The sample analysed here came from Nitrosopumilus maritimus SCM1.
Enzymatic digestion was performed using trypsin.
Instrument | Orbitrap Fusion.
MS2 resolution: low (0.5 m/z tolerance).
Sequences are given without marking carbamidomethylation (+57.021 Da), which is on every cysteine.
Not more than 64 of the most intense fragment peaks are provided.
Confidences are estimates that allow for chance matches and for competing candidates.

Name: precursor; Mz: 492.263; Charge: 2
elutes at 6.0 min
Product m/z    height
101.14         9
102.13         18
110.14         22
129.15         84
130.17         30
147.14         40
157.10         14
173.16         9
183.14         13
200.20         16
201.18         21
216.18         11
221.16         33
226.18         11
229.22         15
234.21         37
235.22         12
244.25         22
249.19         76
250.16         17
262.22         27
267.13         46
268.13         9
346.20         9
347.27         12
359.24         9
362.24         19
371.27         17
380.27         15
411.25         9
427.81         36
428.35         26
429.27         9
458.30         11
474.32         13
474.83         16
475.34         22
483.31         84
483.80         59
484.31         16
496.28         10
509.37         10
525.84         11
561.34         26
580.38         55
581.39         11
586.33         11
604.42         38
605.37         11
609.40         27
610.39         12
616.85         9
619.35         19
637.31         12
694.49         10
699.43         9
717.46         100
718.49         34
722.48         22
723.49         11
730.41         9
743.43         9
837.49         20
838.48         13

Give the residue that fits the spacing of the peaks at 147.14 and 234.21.
Gap 87.07: serine (S), residue mass 87.03.

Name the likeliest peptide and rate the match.
EHLEQLSK
Posterior probability: 99%

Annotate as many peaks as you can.
102.13 [a(1)]; 110.14 [H immonium]; 129.15 [y(1)-18]; 147.14 [y(1)]; 216.18 [y(2)-18]; 234.21 [y(2)]; 249.19 [b(2)-18]; 267.13 [b(2)]; 347.27 [y(3)]; 359.24 [y(6)^2+]; 362.24 [b(3)-18]; 380.27 [b(3)]; 427.81 [y(7)^2+]; 458.30 [y(4)-17]; 475.34 [y(4)]; 483.31 [precursor-18^2+]; 509.37 [b(4)]; 586.33 [y(5)-18]; 604.42 [y(5)]; 605.37 [y(5) M+1]; 619.35 [b(5)-18]; 637.31 [b(5)]; 699.43 [y(6)-18]; 717.46 [y(6)]; 718.49 [y(6) M+1]; 837.49 [b(7)]; 838.48 [b(7) M+1]

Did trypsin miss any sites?
Missed cleavages: none.

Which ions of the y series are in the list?
y1, y2, y3, y4, y5, y6 and y7.